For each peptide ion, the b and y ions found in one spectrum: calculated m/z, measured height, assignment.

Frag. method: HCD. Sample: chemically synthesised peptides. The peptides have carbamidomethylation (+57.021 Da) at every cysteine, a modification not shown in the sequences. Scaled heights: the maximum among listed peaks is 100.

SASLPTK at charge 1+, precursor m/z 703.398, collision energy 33
147.113 10 [y1]
159.076 5 [b2]
246.108 22 [b3]
248.160 13 [y2]
345.213 100 [y3]
359.193 2 [b4]
458.297 7 [y4]
545.329 4 [y5]

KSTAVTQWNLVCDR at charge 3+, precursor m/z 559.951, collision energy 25
159.095 38 [b3++]
175.119 8 [y1]
275.126 10 [y4++]
290.146 3 [y2]
294.671 3 [b6++]
331.668 7 [y5++]
358.701 3 [b7++]
388.219 5 [b4]
388.690 7 [y6++]
450.177 71 [y3]
451.740 8 [b8++]
481.729 13 [y7++]
487.287 38 [b5]
508.762 20 [b9++]
545.759 2 [y8++]
549.245 100 [y4]
565.304 26 [b10++]
588.335 11 [b6]
596.282 5 [y9++]
662.329 44 [y5]
716.394 48 [b7]
776.372 39 [y6]
902.473 10 [b8]
962.451 11 [y7]
1016.516 11 [b9]
1129.600 5 [b10]

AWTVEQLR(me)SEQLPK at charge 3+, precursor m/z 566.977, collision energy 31
147.113 3 [y1]
244.166 35 [y2]
258.124 20 [b2]
357.250 3 [y3]
359.171 2 [b3]
485.308 1 [y4]
492.795 1 [y8++]
543.291 3 [b9++]
556.825 6 [y9++]
621.346 21 [y10++]
670.880 26 [y11++]
701.383 1 [y6]
721.404 100 [y12++]
814.444 3 [y13++]
998.542 2 [b8]
1085.574 4 [b9]
1241.685 1 [y10]

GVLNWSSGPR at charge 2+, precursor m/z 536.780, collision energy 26
157.097 29 [b2]
175.119 2 [y1]
270.181 23 [b3]
272.172 4 [y2]
329.193 14 [y3]
345.172 4 [y6++]
384.224 7 [b4]
402.193 7 [y7++]
416.225 29 [y4]
458.735 41 [y8++]
503.257 81 [y5]
508.270 3 [y9++]
570.303 8 [b5]
657.336 1 [b6]
689.337 79 [y6]
803.379 100 [y7]
916.464 51 [y8]

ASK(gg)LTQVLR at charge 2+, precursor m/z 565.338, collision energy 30
159.076 5 [b2]
175.119 21 [y1]
288.203 19 [y2]
387.271 12 [y3]
401.214 19 [b3]
478.282 3 [b8++]
486.303 49 [y7++]
514.298 12 [b4]
515.330 21 [y4]
529.819 26 [y8++]
615.346 3 [b5]
616.378 98 [y5]
729.462 100 [y6]
842.473 3 [b7]
955.557 3 [b8]
971.600 10 [y7]

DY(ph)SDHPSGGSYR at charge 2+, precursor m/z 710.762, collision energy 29
175.119 5 [y1]
359.064 6 [b2]
362.175 1 [y7++]
430.704 15 [y8++]
446.096 2 [b3]
482.236 2 [y4]
488.218 2 [y9++]
531.734 7 [y10++]
539.257 7 [y5]
561.123 6 [b4]
626.289 7 [y6]
653.248 22 [y11++]
698.182 42 [b5]
723.342 100 [y7]
795.234 1 [b6]
860.401 10 [y8]
882.267 2 [b7]
975.428 2 [y9]
1062.460 2 [y10]

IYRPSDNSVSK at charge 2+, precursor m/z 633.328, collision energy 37
147.113 41 [y1]
234.145 100 [y2]
277.155 7 [b2]
333.213 10 [y3]
366.687 2 [b6++]
420.245 5 [y4]
423.709 13 [b7++]
433.256 33 [b3]
467.225 20 [b8++]
534.288 9 [y5]
560.275 2 [b10++]
576.786 2 [y10++]
617.341 3 [b5]
732.367 71 [b6]
736.347 1 [y7]
833.400 17 [y8]
846.410 39 [b7]
933.442 85 [b8]
989.501 3 [y9]
1032.511 25 [b9]
1119.543 11 [b10]
1152.564 3 [y10]

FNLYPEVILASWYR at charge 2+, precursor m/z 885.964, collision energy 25
262.119 33 [b2]
338.182 1 [y2]
375.203 58 [b3]
524.262 2 [y3]
538.266 15 [b4]
611.294 5 [y4]
617.335 13 [y10++]
682.331 6 [y5]
698.867 9 [y11++]
795.415 7 [y6]
863.430 2 [b7]
908.499 8 [y7]
1007.567 3 [y8]
1136.610 2 [y9]
1233.663 100 [y10]
1396.726 9 [y11]
1509.810 2 [y12]

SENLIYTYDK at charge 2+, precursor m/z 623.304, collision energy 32
147.113 16 [y1]
217.082 72 [b2]
262.140 30 [y2]
331.125 69 [b3]
425.203 36 [y3]
444.209 25 [b4]
526.251 46 [y4]
557.293 3 [b5]
689.314 100 [y5]
802.398 72 [y6]
915.482 20 [y7]
1029.525 36 [y8]

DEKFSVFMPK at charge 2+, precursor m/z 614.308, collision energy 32
147.113 17 [y1]
244.166 100 [y2]
245.077 7 [b2]
373.172 5 [b3]
375.206 15 [y3]
492.273 29 [y8++]
520.240 13 [b4]
522.274 10 [y4]
556.794 11 [y9++]
607.272 3 [b5]
621.343 6 [y5]
706.341 6 [b6]
708.375 32 [y6]
853.409 6 [b7]
855.443 47 [y7]
983.538 9 [y8]
984.450 6 [b8]

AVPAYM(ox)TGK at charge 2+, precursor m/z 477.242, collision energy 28
171.113 4 [b2]
392.189 100 [y7++]
615.281 6 [y5]
686.318 6 [y6]
783.371 12 [y7]